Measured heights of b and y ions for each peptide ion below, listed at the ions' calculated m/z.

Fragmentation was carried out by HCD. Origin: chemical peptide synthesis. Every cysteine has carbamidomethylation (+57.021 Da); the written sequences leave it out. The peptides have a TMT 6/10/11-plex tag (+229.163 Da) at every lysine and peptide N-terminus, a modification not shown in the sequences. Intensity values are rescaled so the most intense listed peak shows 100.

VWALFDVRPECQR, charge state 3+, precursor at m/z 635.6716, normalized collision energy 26
472.740 = 100 (y7^2+);
689.304 = 3 (y5);
788.888 = 3 (y12^2+);
961.534 = 38 (b6)

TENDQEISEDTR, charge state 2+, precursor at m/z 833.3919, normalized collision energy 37
175.119 = 11 (y1);
276.167 = 100 (y2);
331.218 = 7 (b1);
391.194 = 6 (y3);
460.260 = 9 (b2);
520.236 = 1 (y4);
574.303 = 5 (b3);
607.268 = 4 (y5);
689.330 = 28 (b4);
720.352 = 7 (y6);
817.389 = 8 (b5);
849.395 = 2 (y7);
946.432 = 22 (b6);
977.453 = 14 (y8);
1059.516 = 8 (b7);
1092.480 = 2 (y9);
1146.548 = 3 (b8);
1206.523 = 4 (y10);
1275.590 = 3 (b9);
1335.566 = 3 (y11);
1390.617 = 18 (b10)

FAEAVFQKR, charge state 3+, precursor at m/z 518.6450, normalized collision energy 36
175.119 = 64 (y1);
266.692 = 4 (y2^2+);
330.721 = 8 (y3^2+);
377.239 = 24 (b1);
404.256 = 8 (y4^2+);
448.276 = 21 (b2);
453.790 = 6 (y5^2+);
489.308 = 61 (y6^2+);
553.830 = 11 (y7^2+);
577.318 = 73 (b3);
589.348 = 54 (y8^2+);
648.355 = 100 (b4);
660.435 = 5 (y3);
690.408 = 58 (b8^2+);
747.424 = 54 (b5);
807.504 = 10 (y4);
894.492 = 9 (b6);
977.609 = 5 (y6);
1022.551 = 5 (b7)

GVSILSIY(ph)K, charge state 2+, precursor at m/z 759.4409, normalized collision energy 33
287.192 = 30 (b1);
376.276 = 69 (y1);
386.260 = 70 (b2);
473.292 = 55 (b3);
586.376 = 85 (b4);
619.305 = 55 (y2);
699.460 = 95 (b5);
732.389 = 27 (y3);
786.492 = 32 (b6);
819.422 = 100 (y4);
899.576 = 16 (b7);
932.506 = 54 (y5);
1045.590 = 18 (y6);
1132.622 = 36 (y7);
1142.606 = 12 (b8);
1231.690 = 7 (y8)

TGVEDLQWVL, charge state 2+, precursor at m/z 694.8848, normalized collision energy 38
132.102 = 2 (y1);
231.170 = 12 (y2);
331.218 = 3 (b1);
388.239 = 4 (b2);
487.308 = 19 (b3);
616.350 = 15 (b4);
731.377 = 100 (b5);
844.461 = 39 (b6);
972.520 = 96 (b7);
1158.599 = 4 (b8)

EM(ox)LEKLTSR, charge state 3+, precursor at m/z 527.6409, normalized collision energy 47
175.119 = 100 (y1);
262.151 = 24 (y2);
359.213 = 53 (b1);
363.199 = 14 (y3);
417.274 = 19 (y5^2+);
476.283 = 17 (y4);
481.795 = 12 (y6^2+);
538.337 = 15 (y7^2+);
553.320 = 7 (b5^2+);
609.862 = 9 (b6^2+);
660.386 = 3 (b7^2+);
833.541 = 2 (y5);
962.583 = 3 (y6)

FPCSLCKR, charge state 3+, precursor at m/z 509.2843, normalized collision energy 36
175.119 = 24 (y1);
266.692 = 3 (y2^2+);
346.707 = 2 (y3^2+);
377.239 = 41 (b1);
403.249 = 3 (y4^2+);
446.765 = 3 (y5^2+);
474.291 = 11 (b2);
526.781 = 3 (y6^2+);
575.307 = 100 (y7^2+);
634.322 = 8 (b3);
676.367 = 23 (b7^2+);
692.407 = 2 (y3);
721.354 = 20 (b4);
834.438 = 5 (b5);
892.524 = 2 (y5);
1052.554 = 2 (y6);
1149.607 = 6 (y7)

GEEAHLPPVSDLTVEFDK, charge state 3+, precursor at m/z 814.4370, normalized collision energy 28
376.276 = 9 (y1);
377.190 = 18 (b5^2+);
433.732 = 14 (b6^2+);
482.258 = 6 (b7^2+);
491.303 = 7 (y2);
545.277 = 3 (b3);
580.319 = 6 (b9^2+);
616.314 = 6 (b4);
623.835 = 2 (b10^2+);
638.371 = 12 (y3);
681.349 = 11 (b11^2+);
737.891 = 12 (b12^2+);
739.901 = 2 (y11^2+);
753.373 = 23 (b5);
767.414 = 18 (y4);
788.414 = 100 (b13^2+);
837.949 = 4 (b14^2+);
844.969 = 2 (y13^2+);
866.457 = 53 (b6);
902.470 = 7 (b15^2+);
967.530 = 9 (y6);
976.004 = 1 (b16^2+);
1080.614 = 3 (y7);
1195.641 = 2 (y8);
1282.673 = 4 (y9);
1478.794 = 2 (y11);
1575.847 = 2 (y12)

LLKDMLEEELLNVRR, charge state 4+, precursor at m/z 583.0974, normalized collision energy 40
175.119 = 68 (y1);
215.648 = 3 (y3^2+);
272.669 = 5 (y4^2+);
329.211 = 8 (y5^2+);
331.220 = 3 (y2);
343.254 = 20 (b1);
385.753 = 33 (y6^2+);
407.302 = 9 (b3^2+);
430.288 = 4 (y3);
450.275 = 15 (y7^2+);
456.338 = 12 (b2);
464.815 = 100 (b4^2+);
514.796 = 14 (y8^2+);
530.335 = 58 (b5^2+);
544.331 = 14 (y4);
579.317 = 5 (y9^2+);
586.878 = 42 (b6^2+);
625.350 = 2 (y13^3+);
635.859 = 5 (y10^2+);
651.399 = 65 (b7^2+);
657.415 = 11 (y5);
663.045 = 8 (y14^3+);
701.380 = 26 (y11^2+);
715.920 = 58 (b8^2+);
719.090 = 13 (b14^3+);
758.893 = 5 (y12^2+);
770.500 = 9 (y6);
780.441 = 59 (b9^2+);
836.983 = 11 (b10^2+);
893.525 = 2 (b11^2+);
899.542 = 3 (y7);
928.623 = 2 (b4);
937.522 = 1 (y13^2+);
950.547 = 2 (b12^2+);
1028.585 = 3 (y8);
1157.627 = 2 (y9);
1270.711 = 1 (y10);
1401.752 = 2 (y11)

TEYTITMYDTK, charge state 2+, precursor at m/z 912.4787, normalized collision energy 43
331.218 = 45 (b1);
376.276 = 37 (y1);
460.260 = 100 (b2);
477.323 = 87 (y2);
592.350 = 15 (y3);
623.324 = 51 (b3);
724.371 = 58 (b4);
755.414 = 14 (y4);
837.456 = 21 (b5);
886.454 = 9 (y5);
938.503 = 14 (b6);
987.502 = 12 (y6);
1069.544 = 3 (b7);
1100.586 = 2 (y7);
1232.607 = 3 (b8);
1347.634 = 4 (b9)